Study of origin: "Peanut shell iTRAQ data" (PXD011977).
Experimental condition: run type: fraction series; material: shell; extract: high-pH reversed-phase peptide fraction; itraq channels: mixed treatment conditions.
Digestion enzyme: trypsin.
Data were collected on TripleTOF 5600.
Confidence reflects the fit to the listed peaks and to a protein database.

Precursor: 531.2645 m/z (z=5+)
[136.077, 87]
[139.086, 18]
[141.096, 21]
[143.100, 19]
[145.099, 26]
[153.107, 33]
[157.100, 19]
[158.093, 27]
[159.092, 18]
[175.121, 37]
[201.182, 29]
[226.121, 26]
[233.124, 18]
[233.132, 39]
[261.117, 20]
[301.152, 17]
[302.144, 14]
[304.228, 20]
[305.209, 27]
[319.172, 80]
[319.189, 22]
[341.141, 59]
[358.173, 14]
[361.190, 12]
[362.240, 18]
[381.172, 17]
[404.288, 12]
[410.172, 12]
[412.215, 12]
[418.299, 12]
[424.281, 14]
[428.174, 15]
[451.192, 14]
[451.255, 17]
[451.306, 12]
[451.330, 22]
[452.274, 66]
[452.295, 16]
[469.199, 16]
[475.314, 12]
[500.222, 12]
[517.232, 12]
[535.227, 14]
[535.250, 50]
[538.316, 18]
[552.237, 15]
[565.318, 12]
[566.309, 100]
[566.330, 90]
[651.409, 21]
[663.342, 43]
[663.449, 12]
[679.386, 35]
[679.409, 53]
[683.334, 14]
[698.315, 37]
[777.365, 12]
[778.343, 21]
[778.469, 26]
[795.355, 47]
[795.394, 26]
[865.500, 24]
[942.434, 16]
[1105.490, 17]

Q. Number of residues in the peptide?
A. 21 residues.

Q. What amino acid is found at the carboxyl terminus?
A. Arginine, written R.

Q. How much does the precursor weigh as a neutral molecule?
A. 2651.286 Da. Working: subtract the proton mass 1.00728 from the m/z, then multiply by 5.

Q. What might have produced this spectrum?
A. (+304.21)-FNIVSPGADQTIYFPYTDGSR
Est. probability: 99%
Not ruled out: none found

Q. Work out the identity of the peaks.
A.
136.077 → immonium Y
158.093 → y1-NH3
175.121 → y1
226.121 → int. PGA
301.152 → y3-H2O
302.144 → y3-NH3
305.209 → intact tag
319.172 → y3
341.141 → y6-NH3++
424.281 → a1
452.274 → b1
469.199 → int. PGADQ
517.232 → y5-H2O
535.250 → y5
538.316 → a2
566.330 → b2
651.409 → a3
679.409 → b3
698.315 → y6
777.365 → y7-H2O
778.343 → y7-NH3
778.469 → b4
795.355 → y7
865.500 → b5
942.434 → y8
1105.490 → y9